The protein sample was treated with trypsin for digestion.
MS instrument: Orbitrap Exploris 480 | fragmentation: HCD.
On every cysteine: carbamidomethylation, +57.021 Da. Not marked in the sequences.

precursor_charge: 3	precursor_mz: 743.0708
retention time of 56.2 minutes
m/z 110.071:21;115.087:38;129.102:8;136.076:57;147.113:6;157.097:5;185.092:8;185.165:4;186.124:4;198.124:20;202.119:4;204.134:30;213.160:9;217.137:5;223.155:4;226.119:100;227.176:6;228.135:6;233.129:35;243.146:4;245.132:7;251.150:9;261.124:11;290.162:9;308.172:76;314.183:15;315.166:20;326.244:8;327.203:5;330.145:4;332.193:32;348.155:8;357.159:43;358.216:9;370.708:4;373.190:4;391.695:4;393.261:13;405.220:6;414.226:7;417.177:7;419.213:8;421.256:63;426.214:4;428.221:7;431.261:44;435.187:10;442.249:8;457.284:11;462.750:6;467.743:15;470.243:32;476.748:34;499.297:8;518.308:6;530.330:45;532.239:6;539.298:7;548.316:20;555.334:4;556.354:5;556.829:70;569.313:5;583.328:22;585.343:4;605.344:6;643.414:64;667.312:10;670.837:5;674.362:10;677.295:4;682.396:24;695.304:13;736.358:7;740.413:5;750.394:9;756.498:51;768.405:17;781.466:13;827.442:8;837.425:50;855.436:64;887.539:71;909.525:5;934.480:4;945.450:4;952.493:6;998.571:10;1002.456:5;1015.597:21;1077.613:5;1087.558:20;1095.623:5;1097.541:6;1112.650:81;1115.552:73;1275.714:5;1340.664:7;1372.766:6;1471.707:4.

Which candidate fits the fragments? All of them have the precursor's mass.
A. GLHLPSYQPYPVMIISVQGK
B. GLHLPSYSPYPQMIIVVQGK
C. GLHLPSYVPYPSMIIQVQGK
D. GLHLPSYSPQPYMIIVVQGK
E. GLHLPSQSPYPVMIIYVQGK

It is B, GLHLPSYSPYPQMIIVVQGK. The number of matched b and y ions is 10 for A, 27 for B, 10 for C, 23 for D and 9 for E.

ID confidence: very strong, 99%
Ion assignments: 147.113 y(1); 204.134 y(2); 332.193 y(3); 431.261 y(4); 530.330 y(5); 643.414 y(6); 756.498 y(7); 887.539 y(8); 1015.597 y(9); 1112.650 y(10); 556.829 y(10)++; 1275.714 y(11); 1372.766 y(12); 308.172 b(3); 421.256 b(4); 518.308 b(5); 605.344 b(6); 768.405 b(7); 855.436 b(8); 428.221 b(8)++; 952.493 b(9); 476.748 b(9)++; 1115.552 b(10); 1340.664 b(12); 670.837 b(12)++; 1471.707 b(13); 736.358 b(13)++; 129.102 y(1)-H2O; 186.124 y(2)-H2O; 314.183 y(3)-H2O; 315.166 y(3)-NH3; 998.571 y(9)-NH3; 1095.623 y(10)-NH3; 548.316 y(10)-NH3++; 290.162 b(3)-H2O; 750.394 b(7)-H2O; 837.425 b(8)-H2O; 419.213 b(8)-H2O++; 934.480 b(9)-H2O; 467.743 b(9)-H2O++; 1097.541 b(10)-H2O; 393.261 a(4); 740.413 a(7); 827.442 a(8); 1087.558 a(10); 157.097 internal-PS-CO; 185.092 internal-PS; 185.165 internal-IV-CO; 198.124 internal-PQ-CO; 213.160 internal-IV; 217.137 internal-MI-CO; 223.155 internal-LH-CO; 226.119 internal-PQ; 227.176 internal-II; 228.135 internal-VQ; 233.129 internal-PY-CO; 245.132 internal-MI; 251.150 internal-LH; 261.124 internal-PY; 326.244 internal-IIV; 327.203 internal-VVQ; 330.145 internal-PSY-H2O; 348.155 internal-PSY; 357.159 internal-PQM; 358.216 internal-MII; 373.190 internal-QMI; 435.187 internal-PSYS; 457.284 internal-MIIV; 470.243 internal-PQMI; 532.239 internal-PSYSP; 583.328 internal-PQMII; 682.396 internal-PQMIIV; 695.304 internal-PSYSPY; 110.071 H immonium; 136.076 Y immonium